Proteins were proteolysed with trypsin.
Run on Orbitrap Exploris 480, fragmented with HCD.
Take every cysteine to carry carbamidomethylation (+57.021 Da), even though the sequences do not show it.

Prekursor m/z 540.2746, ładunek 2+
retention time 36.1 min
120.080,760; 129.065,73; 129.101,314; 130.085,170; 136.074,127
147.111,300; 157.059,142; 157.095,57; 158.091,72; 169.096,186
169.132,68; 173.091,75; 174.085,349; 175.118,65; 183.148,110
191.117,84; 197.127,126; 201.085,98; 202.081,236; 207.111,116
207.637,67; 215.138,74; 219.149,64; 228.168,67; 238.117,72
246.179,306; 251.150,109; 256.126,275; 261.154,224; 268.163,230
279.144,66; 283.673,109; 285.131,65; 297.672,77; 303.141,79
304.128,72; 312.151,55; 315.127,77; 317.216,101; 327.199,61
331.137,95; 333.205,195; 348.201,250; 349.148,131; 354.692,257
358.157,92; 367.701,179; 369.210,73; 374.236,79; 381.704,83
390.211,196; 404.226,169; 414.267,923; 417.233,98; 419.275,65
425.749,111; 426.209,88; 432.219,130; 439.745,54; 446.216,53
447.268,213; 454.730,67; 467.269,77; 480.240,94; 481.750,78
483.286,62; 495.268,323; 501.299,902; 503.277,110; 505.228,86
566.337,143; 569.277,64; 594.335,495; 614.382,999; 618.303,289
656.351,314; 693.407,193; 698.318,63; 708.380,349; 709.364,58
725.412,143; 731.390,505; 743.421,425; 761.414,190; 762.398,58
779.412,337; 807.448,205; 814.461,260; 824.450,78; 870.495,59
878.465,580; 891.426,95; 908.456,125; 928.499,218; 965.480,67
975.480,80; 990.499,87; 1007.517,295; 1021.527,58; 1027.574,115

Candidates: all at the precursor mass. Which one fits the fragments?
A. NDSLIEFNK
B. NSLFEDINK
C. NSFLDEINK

Chosen: C (NSFLDEINK). Totals of matched b and y ions: 3 for A, 7 for B and 10 for C.

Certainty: very high, 99%
Fragment annotation:
120.080,F immonium
878.465,y(7)
731.390,y(6)
174.085,a(2)
129.101,y(1)-H2O
147.111,y(1)
618.303,y(5)
202.081,b(2)
261.154,y(2)
130.085,y(1)-NH3
349.148,b(3)
503.277,y(4)
331.137,b(3)-H2O
358.157,LDE internal
505.228,FLDE internal
374.236,y(3)
965.480,y(8)
Further peaks fit a co-eluting peptide: VPLHFINAEVSPAVK, charge 3, m/z 540.98; its peaks: b(2) 197.127, y(2) 246.179, y(3) 317.216, y(4) 414.267, b(4) 447.268, y(5) 501.299, b(5) 594.335, y(10) 1027.574